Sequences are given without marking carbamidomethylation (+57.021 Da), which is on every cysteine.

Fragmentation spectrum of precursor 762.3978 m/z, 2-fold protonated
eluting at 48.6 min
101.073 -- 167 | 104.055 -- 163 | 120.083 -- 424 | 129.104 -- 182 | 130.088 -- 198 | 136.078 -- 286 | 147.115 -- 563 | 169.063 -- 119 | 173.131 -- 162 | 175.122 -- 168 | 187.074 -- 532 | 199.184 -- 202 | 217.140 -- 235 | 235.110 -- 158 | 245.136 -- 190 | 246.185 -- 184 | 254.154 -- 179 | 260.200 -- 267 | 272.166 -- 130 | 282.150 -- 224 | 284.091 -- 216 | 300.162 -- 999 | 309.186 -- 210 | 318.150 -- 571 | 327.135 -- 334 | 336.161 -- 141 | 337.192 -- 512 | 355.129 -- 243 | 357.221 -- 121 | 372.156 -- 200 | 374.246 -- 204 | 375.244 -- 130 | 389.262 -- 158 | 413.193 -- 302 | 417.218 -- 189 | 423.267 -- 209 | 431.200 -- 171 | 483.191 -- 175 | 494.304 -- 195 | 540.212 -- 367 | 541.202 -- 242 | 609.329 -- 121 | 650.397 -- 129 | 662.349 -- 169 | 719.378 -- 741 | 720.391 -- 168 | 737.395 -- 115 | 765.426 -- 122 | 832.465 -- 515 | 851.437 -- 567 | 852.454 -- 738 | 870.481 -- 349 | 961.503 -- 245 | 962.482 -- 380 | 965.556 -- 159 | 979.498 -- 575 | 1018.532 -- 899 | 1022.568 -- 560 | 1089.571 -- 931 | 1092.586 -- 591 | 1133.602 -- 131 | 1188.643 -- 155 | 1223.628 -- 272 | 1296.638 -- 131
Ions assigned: 120.083 (immonium F), 175.122 (y1), 235.110 (b2), 254.154 (internal TVA-H2O), 272.166 (internal TVA), 318.150 (b3-H2O), 336.161 (b3), 389.262 (y3), 417.218 (b4-H2O), 662.349 (y6), 719.378 (y7), 832.465 (y8), 961.503 (y9), 1018.532 (y10), 1089.571 (y11), 1188.643 (y12)
Candidate: FSTVAGELGSADTLR
Probability: 99%
PTMs: none | Chemical formula: C65H106N18O24 | Precursor error: +12.0 ppm | Precursor neutral mass: 1522.781 Da | Residues whose order the peaks leave open: F1-S2, S10-D12, T13-L14
Probably co-isolated: EGLMLQNQDAYLK (2+), giving 147.115 (y1), 187.074 (b2), 260.200 (y2), 300.162 (b3), 423.267 (y3), 431.200 (b4), 494.304 (y4), 609.329 (y5), 737.395 (y6), 851.437 (y7), 979.498 (y8), 1092.586 (y9), 1223.628 (y10)

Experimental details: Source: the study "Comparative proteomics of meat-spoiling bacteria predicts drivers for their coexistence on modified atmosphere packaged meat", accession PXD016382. Recorded for this sample: material: bacterial cells; medium: meat simulation medium; time: exponential growth phase. Peptides were produced with trypsin as the protease. These are HCD spectra acquired on Q Exactive HF-X.